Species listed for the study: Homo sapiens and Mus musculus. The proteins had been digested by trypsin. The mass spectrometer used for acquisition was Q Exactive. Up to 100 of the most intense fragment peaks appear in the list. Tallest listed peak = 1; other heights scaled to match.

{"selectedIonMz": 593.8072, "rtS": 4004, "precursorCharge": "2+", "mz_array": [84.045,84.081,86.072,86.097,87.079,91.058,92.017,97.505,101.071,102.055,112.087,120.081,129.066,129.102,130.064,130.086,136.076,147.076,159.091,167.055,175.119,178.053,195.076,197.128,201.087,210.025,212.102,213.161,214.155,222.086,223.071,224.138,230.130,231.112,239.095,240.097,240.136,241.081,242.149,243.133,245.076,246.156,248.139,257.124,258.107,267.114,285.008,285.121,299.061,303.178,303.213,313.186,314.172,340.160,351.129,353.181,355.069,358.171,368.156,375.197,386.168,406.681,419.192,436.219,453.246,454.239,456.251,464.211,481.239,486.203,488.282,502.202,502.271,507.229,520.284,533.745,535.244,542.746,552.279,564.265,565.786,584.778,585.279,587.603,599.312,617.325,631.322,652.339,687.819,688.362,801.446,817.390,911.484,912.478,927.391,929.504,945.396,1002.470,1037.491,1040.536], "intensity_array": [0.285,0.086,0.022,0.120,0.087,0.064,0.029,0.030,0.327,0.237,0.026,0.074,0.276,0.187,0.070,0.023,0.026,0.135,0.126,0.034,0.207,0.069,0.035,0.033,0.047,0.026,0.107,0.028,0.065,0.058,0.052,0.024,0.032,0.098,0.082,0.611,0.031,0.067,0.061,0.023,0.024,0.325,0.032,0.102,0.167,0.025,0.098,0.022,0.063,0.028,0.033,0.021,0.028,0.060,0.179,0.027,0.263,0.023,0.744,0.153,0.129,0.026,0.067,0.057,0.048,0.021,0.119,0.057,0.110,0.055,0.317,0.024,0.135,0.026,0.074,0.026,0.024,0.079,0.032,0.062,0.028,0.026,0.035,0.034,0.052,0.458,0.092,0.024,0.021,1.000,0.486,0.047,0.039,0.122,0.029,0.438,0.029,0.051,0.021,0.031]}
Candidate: EQQLAEIEAR (prob. 99%)
Calculated monoisotopic mass: 1185.5990 Da
Precursor error: +0.7 ppm
Intensity explained: 64%
Bond coverage: 8 of 9
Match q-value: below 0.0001
Peak labels: 84.045 is imm(E-H2O), 86.097 is imm(L/I), 101.071 is imm(Q), 102.055 is a1, 112.087 is imm(R-NH3), 175.119 is y1, 201.087 is AE internal, 214.155 is QL-CO internal, 240.097 is b2-H2O, 241.081 is b2-NH3, 242.149 is QL internal, 243.133 is EI internal, 246.156 is y2, 257.124 is QQ internal, 258.107 is b2, 313.186 is QLA internal, 314.172 is LAE internal, 358.171 is a3, 368.156 is b3-H2O, 375.197 is y3, 386.168 is b3, 456.251 is y8-H2O²⁺, 481.239 is b4-H2O, 488.282 is y4, 520.284 is y9-H2O²⁺, 552.279 is b5-H2O, 599.312 is y5-H2O, 617.325 is y5, 688.362 is y6, 801.446 is y7, 912.478 is y8-NH3, 929.504 is y8, 1040.536 is y9-NH3